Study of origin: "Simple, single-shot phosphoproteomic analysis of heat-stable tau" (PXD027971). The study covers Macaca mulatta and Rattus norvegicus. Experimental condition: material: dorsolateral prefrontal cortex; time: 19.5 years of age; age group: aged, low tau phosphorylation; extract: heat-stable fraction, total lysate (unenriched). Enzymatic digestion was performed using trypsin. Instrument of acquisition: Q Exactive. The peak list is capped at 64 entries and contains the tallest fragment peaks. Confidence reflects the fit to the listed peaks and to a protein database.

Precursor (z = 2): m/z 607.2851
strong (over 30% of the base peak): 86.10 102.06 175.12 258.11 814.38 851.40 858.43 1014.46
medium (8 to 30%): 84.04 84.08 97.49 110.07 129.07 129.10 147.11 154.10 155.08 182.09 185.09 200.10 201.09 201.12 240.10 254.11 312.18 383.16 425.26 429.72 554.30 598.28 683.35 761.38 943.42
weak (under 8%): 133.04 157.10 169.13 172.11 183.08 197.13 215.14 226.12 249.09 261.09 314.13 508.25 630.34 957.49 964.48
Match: QAAEMEELHR, probability 99%
Chemical formula: C49H80N16O18S; Error: -0.1 ppm; Share of listed intensity explained: 51%; Cleavages seen: 8 of 9; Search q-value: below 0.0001; Order not shown by the fragments: Q1-A2
Annotation:
ion	m/z
y8+	1014.46
y1+	175.12
y6+	814.38
imm. E	102.06
imm. L/I	86.10
y5+	683.35
y7+	943.42
precursor-H2O++	598.28
y4+	554.30
imm. E-H2O	84.04
internal AE	201.09
imm. H	110.07
y2+	312.18
b2-H2O+	182.09
b4-NH3+	383.16
y3+	425.26
b3-NH3+	254.11
b2+	200.10
a2+	172.11
b2-NH3+	183.08
internal EM	261.09